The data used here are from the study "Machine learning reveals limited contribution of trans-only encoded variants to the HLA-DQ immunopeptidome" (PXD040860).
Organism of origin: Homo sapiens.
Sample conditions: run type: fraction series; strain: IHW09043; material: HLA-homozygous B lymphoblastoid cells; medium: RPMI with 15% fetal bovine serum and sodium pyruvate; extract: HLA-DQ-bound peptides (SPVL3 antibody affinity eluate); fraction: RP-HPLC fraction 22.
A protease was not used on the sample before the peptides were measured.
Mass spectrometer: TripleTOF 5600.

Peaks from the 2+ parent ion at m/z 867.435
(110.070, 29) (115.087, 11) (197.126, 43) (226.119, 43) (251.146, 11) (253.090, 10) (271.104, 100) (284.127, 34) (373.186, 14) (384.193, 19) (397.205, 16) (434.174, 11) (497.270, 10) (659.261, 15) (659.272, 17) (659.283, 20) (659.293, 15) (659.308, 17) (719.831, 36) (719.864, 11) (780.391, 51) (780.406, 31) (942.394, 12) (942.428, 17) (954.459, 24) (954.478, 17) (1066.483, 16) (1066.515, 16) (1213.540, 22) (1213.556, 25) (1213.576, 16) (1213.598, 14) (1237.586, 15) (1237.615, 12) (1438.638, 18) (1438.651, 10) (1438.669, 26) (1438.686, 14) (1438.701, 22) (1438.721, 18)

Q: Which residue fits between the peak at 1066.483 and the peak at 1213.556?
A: That is a gap of 147.073, so it matches phenylalanine (F) (residue mass 147.068).

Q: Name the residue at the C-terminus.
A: Aspartate, D.

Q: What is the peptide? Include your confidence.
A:
1) VPVPQFGGGDPADIIHD, confident

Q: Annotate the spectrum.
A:
y2	271.104
y3	384.193
y4	497.270
y7	780.391
y11	1066.483
y12	1213.556
y14	1438.651
y14²⁺	719.831
b2	197.126
b10	954.459
b13	1237.586
y2-H2O	253.090
internal PQ	226.119
internal DPA	284.127
internal PQF	373.186
Imm-H	110.070

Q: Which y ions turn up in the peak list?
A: y2, y3, y4, y7, y11, y12 and y14.

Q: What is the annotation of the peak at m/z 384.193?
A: m/z 384.193 represents y3, namely the last 3 residues (IHD), charge 1+.

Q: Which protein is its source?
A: Integral membrane protein 2C (ITM2C, Q9NQX7), residues 131 to 147.

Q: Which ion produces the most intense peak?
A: At m/z 271.104: y2, corresponding to the last 2 residues (HD), charge 1+.